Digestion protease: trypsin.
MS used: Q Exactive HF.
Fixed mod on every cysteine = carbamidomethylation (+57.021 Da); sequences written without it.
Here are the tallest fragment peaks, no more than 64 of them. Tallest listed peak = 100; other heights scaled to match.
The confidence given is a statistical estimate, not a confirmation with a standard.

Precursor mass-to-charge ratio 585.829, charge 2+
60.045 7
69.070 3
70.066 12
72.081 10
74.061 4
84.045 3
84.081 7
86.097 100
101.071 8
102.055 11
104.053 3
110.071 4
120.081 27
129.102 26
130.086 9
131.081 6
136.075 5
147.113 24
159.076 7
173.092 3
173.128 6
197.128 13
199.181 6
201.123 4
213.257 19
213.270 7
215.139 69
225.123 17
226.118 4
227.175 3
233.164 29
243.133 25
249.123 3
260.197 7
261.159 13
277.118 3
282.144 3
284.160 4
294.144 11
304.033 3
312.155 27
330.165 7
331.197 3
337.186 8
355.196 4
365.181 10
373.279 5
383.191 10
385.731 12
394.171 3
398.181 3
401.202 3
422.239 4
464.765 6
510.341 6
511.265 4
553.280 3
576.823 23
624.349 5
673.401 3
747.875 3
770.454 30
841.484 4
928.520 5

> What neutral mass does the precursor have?
The m/z less the proton mass (1.00728), all multiplied by 2, is 1169.643 Da.

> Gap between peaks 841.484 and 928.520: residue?
The difference is 87.036, which corresponds to serine (S), residue mass 87.032.

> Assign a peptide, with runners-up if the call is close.
ELSAPYHLLK
Confidence: almost certain, 99%

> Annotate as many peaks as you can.
- immonium S, 60.05
- immonium P, 70.07
- immonium E-H2O, 84.05
- immonium K-NH3, 84.08
- immonium L/I, 86.10
- a1, 102.06
- immonium H, 110.07
- y1-H2O, 129.10
- y1-NH3, 130.09
- internal-SA-CO, 131.08
- immonium Y, 136.08
- y1, 147.11
- internal-SA, 159.08
- internal-LS-CO, 173.13
- internal-LL-CO, 199.18
- internal-LS, 201.12
- a2, 215.14
- b2-H2O, 225.12
- internal-LL, 227.18
- b2, 243.13
- y2, 260.20
- b3-H2O, 312.16
- b3, 330.17
- y3, 373.28
- b4-H2O, 383.19
- y6(2+), 385.73
- internal-PYH, 398.18
- b4, 401.20
- y8(2+), 464.77
- y4, 510.34
- internal-PYHL, 511.27
- precursor-H2O(2+), 576.82
- internal-PYHLL, 624.35
- y5, 673.40
- y6, 770.45
- y7, 841.48
- y8, 928.52

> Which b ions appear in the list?
b2, b3 and b4.

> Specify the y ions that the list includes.
y1, y2, y3, y4, y5, y6, y7 and y8.

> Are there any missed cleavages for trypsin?
No missed cleavages.

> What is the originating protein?
pyridoxal 5'-phosphate synthase (glutamine hydrolyzing) (CNAG_06908, J9VNI1), residues 228 to 237.